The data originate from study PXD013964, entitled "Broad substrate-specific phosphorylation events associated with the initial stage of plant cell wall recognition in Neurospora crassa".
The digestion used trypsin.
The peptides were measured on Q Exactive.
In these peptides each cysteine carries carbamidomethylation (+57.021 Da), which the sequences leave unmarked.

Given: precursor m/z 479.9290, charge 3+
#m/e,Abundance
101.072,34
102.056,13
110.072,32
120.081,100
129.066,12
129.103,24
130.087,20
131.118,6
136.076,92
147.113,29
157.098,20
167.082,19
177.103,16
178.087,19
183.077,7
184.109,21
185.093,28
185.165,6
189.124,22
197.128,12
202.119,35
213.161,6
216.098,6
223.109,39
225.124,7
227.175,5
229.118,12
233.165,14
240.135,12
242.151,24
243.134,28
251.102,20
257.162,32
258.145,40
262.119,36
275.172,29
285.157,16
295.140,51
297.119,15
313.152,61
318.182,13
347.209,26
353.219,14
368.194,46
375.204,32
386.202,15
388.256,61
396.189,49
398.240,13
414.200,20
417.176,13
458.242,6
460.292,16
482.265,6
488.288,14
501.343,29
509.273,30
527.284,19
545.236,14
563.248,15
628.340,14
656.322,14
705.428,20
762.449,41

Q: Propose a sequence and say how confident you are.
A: YSPSQIGGFILQK [very strong]

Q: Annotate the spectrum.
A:
ion	m/z
imm F	120.08
imm Y	136.08
internal-PSQ	313.15
y3	388.26
internal-PSQ-H2O	295.14
y7	762.45
y2-NH3	258.15
a2	223.11
internal-GGF	262.12
imm Q	101.07
internal-IGGF	375.20
y2-H2O	257.16
y4	501.34
y1	147.11
y2	275.17
y1-H2O	129.10
b2	251.10
y6	705.43
y1-NH3	130.09
b5	563.25
internal-SQIG	386.20
b5-H2O	545.24
y6++	353.22
internal-GFI	318.18
b4-H2O	417.18

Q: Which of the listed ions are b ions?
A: b2 and b5.